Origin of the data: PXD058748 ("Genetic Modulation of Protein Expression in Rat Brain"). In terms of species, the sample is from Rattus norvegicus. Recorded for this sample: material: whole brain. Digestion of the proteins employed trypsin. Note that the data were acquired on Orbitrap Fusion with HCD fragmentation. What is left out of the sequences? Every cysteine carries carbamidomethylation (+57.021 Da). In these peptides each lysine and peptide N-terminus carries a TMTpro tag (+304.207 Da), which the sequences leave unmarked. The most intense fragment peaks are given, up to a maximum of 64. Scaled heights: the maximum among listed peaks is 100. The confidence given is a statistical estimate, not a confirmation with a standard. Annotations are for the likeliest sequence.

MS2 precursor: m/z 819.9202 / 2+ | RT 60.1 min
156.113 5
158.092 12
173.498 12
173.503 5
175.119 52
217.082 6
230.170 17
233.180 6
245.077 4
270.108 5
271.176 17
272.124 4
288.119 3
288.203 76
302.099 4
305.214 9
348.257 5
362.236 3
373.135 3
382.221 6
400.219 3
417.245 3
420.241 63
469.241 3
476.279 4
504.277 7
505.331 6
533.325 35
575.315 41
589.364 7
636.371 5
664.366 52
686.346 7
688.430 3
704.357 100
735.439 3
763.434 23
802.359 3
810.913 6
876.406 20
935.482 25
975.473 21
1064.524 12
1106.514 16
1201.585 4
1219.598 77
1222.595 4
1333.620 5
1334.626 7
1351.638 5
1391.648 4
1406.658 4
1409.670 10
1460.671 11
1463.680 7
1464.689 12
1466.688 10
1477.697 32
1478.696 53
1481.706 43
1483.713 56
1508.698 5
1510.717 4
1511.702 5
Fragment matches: 158.092 (y1-NH3+), 175.119 (y1+), 217.082 (internal SE), 245.077 (internal DE), 270.108 (internal EAS-H2O), 271.176 (y2-NH3+), 272.124 (internal VGD), 288.119 (internal EAS), 288.203 (y2+), 302.099 (internal GDE), 305.214 (tag ion), 373.135 (internal GDEA), 400.219 (y3-NH3+), 417.245 (y3+), 420.241 (b1+), 504.277 (y4+), 505.331 (a2+), 533.325 (b2+), 575.315 (y5+), 636.371 (a3+), 664.366 (b3+), 686.346 (y6-H2O+), 704.357 (y6+), 735.439 (a4+), 763.434 (b4+), 802.359 (y7-NH3+), 810.913 (precursor-H2O++), 876.406 (y8+), 935.482 (b6+), 975.473 (y9+), 1064.524 (b7+), 1106.514 (y10+), 1201.585 (y11-H2O+), 1219.598 (y11+), 1222.595 (b9+), 1333.620 (b10-H2O+), 1334.626 (b10-H2O+ M+1), 1351.638 (b10+)
Candidate sequences:
1) DLMVGDEASELR (99%)
Mods: only the fixed ones
Calculated monoisotopic mass: 1637.8255 Da
Mass error: +0.2 ppm
Explained intensity: 69%
Bond coverage: 10 of 11
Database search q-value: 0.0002
Source protein: Actin-related protein 2 (Actr2, Q5M7U6)
Protein positions: 54-65
Species: Rattus norvegicus
Residues the ladder does not order: G5-D6